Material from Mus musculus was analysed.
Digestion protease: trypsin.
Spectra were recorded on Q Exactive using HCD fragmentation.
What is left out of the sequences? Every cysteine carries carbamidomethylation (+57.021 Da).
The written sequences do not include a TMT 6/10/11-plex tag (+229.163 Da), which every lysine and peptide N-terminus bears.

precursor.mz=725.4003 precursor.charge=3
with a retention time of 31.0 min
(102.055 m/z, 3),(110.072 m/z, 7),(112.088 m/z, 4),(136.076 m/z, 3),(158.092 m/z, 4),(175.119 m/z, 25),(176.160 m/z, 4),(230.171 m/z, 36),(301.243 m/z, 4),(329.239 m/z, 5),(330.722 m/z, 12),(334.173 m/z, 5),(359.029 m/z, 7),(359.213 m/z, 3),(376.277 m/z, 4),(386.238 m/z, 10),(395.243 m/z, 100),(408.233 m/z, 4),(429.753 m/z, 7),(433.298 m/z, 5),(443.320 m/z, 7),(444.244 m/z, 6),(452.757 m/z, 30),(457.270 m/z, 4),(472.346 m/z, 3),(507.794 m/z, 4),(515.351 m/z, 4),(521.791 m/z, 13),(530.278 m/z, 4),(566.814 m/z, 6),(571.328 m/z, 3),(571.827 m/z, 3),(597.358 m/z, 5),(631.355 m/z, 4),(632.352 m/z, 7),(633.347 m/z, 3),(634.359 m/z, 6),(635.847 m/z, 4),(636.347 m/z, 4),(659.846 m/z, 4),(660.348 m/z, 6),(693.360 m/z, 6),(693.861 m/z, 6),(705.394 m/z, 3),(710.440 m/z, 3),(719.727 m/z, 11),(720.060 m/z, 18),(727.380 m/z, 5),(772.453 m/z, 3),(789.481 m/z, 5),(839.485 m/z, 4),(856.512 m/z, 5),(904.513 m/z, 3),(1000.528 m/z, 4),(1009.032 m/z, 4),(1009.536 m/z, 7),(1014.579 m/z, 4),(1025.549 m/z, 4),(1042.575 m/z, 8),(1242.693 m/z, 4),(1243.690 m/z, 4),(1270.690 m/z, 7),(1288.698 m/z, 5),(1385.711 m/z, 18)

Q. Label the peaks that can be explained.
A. 175.119 -> y(1) +R; 330.722 -> y(3)(2+) +QK; 789.481 -> y(4) +E; 395.243 -> y(4)(2+); 904.513 -> y(5) +N[Deamidated]; 452.757 -> y(5)(2+); 566.814 -> y(7)(2+) +VE; 659.846 -> y(9)(2+) +GE; 329.239 -> b(1) +V; 856.512 -> b(5); 457.270 -> b(6)(2+) +G; 1042.575 -> b(7) +E; 521.791 -> b(7)(2+); 571.328 -> b(8)(2+) +V; 1270.690 -> b(9) +E; 635.847 -> b(9)(2+); 1385.711 -> b(10) +N[Deamidated]; 693.360 -> b(10)(2+); 158.092 -> y(1)-NH3; 515.351 -> y(2)-NH3; 772.453 -> y(4)-NH3; 386.238 -> y(4)-H2O(2+); 444.244 -> y(5)-NH3(2+); 597.358 -> b(3)-NH3; 710.440 -> b(4)-NH3; 839.485 -> b(5)-NH3; 1025.549 -> b(7)-NH3; 301.243 -> a(1); 1014.579 -> a(7); 1242.693 -> a(9); 719.727 -> parent-NH3(3+); 102.055 -> Imm-E; 112.088 -> Imm-R-NH3; 230.171 -> cleaved tag; 571.827 -> b(8)(2+)+i; 636.347 -> b(9)(2+)+i; 660.348 -> y(9)(2+)+i; 693.861 -> b(10)(2+)+i; 720.060 -> parent-NH3(3+)+i; 1243.690 -> a(9)+i

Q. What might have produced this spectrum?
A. VRELEGEVEN[Deamidated]EQKR
ID confidence: 99%

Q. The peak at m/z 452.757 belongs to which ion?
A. The signal at m/z 452.757 is annotated y(5)(2+): the last 5 residues (NEQKR), charge 2+.

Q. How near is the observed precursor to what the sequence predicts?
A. Taking 725.3988 as the calculated m/z, the error equals +2.1 ppm.